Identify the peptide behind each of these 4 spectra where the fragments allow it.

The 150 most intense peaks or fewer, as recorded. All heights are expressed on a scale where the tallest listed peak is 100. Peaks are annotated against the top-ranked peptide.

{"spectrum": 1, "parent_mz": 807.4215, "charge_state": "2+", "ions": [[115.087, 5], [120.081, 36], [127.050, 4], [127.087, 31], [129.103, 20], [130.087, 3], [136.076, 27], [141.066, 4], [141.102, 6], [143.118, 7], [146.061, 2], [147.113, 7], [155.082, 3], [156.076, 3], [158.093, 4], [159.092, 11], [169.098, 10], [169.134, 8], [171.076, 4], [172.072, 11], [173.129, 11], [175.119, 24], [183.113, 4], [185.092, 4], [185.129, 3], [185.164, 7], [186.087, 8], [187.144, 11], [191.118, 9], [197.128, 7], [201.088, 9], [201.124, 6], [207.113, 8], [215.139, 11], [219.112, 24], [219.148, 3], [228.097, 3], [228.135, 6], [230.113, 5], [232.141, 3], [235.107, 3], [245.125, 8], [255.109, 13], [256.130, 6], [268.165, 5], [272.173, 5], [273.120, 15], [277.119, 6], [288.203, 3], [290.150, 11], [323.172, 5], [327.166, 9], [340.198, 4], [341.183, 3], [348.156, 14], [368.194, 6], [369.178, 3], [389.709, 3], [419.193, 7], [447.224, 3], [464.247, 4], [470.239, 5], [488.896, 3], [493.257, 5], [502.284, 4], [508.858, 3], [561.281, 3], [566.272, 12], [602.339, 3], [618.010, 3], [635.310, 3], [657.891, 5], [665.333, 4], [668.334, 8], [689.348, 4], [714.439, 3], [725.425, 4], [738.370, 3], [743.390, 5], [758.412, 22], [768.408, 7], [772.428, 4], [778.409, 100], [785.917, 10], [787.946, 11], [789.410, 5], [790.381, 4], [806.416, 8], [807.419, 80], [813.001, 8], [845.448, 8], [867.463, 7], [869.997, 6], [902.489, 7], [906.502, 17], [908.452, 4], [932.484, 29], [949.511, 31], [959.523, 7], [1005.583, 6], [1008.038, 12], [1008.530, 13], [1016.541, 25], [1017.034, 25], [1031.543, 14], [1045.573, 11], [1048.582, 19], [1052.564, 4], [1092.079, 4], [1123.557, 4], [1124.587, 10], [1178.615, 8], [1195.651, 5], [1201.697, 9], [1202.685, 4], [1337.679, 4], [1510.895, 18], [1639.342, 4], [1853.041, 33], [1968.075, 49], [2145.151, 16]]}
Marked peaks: y1 +R (175.119); y6 (778.409); y6²⁺ (389.709); y7 +K[+43.0058] (949.511); y8 +V (1048.582); y9 +F (1195.651); b2 +AF (219.112); b3 +A (290.150); b4 +E (419.193); b6 +FV (665.333); y1-NH3 (158.093); y7-NH3 (932.484); y8-NH3 (1031.543); y9-NH3 (1178.615); a2 (191.118); precursor²⁺ (807.419); internal-FAE (348.156); internal-AEFV (447.224); immonium F (120.081); immonium Y (136.076)
Putative peptide: AFAEFVK[+43.0058]PYTLER, 90%

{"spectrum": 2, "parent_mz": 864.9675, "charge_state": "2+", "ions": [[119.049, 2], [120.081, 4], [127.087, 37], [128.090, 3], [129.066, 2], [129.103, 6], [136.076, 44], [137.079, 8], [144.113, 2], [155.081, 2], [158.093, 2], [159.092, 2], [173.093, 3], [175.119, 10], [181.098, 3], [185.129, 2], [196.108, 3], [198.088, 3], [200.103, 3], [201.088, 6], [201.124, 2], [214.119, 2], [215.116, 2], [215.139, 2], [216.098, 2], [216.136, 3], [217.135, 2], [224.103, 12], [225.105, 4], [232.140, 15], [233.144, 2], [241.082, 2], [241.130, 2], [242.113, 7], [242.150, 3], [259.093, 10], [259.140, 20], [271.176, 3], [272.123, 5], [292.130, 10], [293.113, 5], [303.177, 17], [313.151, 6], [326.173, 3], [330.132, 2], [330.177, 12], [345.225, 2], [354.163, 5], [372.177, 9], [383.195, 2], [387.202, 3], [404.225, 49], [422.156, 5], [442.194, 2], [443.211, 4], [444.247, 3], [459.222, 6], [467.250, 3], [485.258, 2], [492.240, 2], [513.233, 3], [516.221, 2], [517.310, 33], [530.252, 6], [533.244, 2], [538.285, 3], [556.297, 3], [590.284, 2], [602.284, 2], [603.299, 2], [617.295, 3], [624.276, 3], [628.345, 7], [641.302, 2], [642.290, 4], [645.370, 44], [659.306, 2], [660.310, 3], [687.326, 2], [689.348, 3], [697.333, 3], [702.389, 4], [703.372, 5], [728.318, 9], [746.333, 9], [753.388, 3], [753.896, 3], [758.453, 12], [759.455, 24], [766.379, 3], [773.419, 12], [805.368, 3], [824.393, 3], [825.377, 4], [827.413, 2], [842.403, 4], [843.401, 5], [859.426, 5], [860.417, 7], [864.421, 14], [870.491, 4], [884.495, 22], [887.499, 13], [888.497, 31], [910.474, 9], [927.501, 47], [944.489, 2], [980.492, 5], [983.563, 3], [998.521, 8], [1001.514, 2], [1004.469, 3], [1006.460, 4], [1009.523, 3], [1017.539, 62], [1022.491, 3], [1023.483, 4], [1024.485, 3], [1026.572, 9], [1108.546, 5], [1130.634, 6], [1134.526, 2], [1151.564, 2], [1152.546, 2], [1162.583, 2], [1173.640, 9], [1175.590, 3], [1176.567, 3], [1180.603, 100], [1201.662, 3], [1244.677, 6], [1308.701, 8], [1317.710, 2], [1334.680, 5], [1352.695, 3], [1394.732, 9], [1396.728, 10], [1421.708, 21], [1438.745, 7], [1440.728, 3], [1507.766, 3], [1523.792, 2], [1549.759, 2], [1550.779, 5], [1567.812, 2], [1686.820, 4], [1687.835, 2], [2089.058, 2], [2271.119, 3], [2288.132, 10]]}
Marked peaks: y1 +R (175.119); y8 (927.501); y9 +V (1026.572); y10 +F (1173.640); y11 +A (1244.677); b2 +EE (259.093); b3 +I (372.177); b4 +L (485.258); b5 +A (556.297); b6 +F (703.372); y1-NH3 (158.093); y8-NH3 (910.474); b2-H2O (241.082); b3-H2O (354.163); b4-H2O (467.250); b5-H2O (538.285); immonium F (120.081)
Putative peptide: EEILAFVPGEGLQK[+43.0058]R, 35%

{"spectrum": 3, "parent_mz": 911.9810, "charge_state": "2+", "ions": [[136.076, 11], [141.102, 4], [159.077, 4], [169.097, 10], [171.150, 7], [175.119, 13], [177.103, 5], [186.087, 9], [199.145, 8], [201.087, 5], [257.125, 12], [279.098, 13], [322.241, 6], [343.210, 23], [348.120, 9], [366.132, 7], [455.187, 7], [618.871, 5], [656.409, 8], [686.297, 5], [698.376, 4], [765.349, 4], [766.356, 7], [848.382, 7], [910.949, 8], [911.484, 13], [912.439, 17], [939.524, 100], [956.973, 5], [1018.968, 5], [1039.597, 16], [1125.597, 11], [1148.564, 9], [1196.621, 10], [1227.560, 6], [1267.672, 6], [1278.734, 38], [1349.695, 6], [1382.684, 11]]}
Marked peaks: y1 +R (175.119); y3 +PA (343.210); y6 +ITV (656.409); y9 +PGE (939.524); y10 +E[+57.0215] (1125.597); y11 +A (1196.621); y12 +A (1267.672); y13 +D (1382.684); b2 +VV (199.145); b7 (698.376); a2 (171.150); internal-PA-CO (141.102); internal-PA (169.097)
Putative peptide: VVLEDAAE[+57.0215]PGEITVPAR, 90%

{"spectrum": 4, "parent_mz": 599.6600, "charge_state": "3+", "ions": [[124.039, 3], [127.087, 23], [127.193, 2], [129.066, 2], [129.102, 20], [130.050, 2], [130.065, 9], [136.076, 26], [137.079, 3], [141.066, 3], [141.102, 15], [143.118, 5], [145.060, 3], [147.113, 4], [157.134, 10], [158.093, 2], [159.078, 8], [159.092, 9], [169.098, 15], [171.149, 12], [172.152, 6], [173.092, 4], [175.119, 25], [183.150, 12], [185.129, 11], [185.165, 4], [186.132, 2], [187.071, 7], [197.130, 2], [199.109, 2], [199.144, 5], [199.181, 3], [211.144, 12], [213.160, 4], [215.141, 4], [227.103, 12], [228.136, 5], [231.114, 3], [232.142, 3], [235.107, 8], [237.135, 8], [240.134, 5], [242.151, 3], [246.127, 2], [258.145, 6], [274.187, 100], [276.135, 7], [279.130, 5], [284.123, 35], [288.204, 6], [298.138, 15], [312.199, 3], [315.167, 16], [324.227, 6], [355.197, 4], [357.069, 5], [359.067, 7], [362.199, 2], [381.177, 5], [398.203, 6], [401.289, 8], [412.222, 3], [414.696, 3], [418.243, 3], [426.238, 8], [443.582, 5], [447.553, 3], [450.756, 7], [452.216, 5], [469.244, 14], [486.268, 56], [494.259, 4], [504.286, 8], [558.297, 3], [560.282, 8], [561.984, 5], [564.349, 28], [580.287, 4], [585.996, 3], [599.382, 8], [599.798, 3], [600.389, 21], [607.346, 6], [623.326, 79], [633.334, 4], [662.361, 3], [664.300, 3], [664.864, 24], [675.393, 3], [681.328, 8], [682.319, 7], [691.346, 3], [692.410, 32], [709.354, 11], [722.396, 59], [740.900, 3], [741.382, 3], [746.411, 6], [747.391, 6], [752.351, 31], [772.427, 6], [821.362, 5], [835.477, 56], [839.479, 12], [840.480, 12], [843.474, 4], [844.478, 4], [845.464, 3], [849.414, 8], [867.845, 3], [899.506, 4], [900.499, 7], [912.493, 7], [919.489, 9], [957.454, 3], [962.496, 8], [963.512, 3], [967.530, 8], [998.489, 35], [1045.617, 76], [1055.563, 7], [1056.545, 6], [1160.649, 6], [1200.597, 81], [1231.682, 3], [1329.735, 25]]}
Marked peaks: y1 +R (175.119); y2 +V (274.187); y4 +PD (486.268); y5 +H (623.326); y6 +V (722.396); y7 +I (835.477); y7²⁺ (418.243); y9 +PI (1045.617); y10 +D (1160.649); y11 +A (1231.682); y12²⁺ +P (664.864); b2 +AP (169.098); b3 +E (298.138); b4 +K[+43.0058] (469.244); b7 +PAD (752.351); b8 +P (849.414); b9 +I (962.496); y1-NH3 (158.093); y11-H2O²⁺ (607.346); b4-NH3 (452.216); a2 (141.102); internal-AD-CO (159.078); internal-PI-CO (183.150); internal-IV-CO (185.165); internal-AD (187.071); internal-PE-CO (199.109); internal-PI (211.144); internal-IV (213.160); internal-PE (227.103); internal-VH (237.135); internal-PAD (284.123); internal-PII (324.227); internal-PADP (381.177); internal-PEK[+43.0058] (398.203); internal-PADPI (494.259)
Putative peptide: APEK[+43.0058]PADPIIVHPDVR, 85%

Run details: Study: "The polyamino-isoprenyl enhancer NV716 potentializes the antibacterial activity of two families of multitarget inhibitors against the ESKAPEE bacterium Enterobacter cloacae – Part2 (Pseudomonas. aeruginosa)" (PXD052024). The sample derives from Pseudomonas aeruginosa BWHPSA046. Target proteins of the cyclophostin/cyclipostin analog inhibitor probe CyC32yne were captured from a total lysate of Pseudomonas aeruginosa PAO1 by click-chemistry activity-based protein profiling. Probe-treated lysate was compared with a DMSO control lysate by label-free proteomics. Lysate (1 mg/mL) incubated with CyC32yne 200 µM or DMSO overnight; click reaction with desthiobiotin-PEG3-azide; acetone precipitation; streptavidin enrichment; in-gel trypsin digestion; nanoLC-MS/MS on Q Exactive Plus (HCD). The digestion used trypsin. Analysis was carried out on Q Exactive Plus. Fragments with a clear isotope pattern were recalculated as singly charged ions.